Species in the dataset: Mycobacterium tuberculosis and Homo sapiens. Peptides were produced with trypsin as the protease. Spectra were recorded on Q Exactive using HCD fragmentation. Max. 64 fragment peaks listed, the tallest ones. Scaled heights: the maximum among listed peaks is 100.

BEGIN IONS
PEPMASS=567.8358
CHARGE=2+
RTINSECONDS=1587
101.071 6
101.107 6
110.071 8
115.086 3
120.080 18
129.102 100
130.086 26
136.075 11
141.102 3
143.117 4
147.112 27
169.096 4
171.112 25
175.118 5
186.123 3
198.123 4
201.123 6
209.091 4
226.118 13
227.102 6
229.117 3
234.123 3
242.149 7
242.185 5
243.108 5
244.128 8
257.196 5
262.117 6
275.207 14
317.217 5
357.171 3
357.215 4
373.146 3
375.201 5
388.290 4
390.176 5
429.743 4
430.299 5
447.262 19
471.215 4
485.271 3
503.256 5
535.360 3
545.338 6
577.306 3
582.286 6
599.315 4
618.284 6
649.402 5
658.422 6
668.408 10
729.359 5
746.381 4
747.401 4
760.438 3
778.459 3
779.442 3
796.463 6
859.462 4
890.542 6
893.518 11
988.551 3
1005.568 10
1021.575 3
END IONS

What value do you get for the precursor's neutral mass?
With 1.00728 as the proton mass, (m/z − 1.00728) × 2 = 1133.657 Da.

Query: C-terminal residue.
Lysine (K)

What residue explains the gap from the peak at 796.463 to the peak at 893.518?
Observed 97.055, residue mass 97.053, matched to proline (P).

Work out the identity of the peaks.
147.112 y1 | 317.217 y3 | 430.299 y4 | 668.408 y6 | 796.463 y7 | 893.518 y8 | 447.262 y8^2 | 1021.575 y10 | 171.112 b2 | 242.149 b3 | 988.551 b10 | 129.102 y1-H2O | 130.086 y1-NH3 | 242.185 y2-H2O | 778.459 y7-H2O | 779.442 y7-NH3 | 143.117 a2 | 226.118 internal GAP | 577.306 internal PQTHL | 101.071 immonium Q | 101.107 immonium K | 110.071 immonium H

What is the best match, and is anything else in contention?
LGAPQTHLGLK
How sure: 0.98
Alternative assignments: -
Likely interfering peptide: KDLQNFLKK (2+, m/z 567.34): 244.128 b2 | 275.207 y2 | 388.290 y3 | 485.271 b4 | 535.360 y4 | 599.315 b5 | 649.402 y5 | 746.381 b6 | 859.462 b7 | 890.542 y7 | 1005.568 y8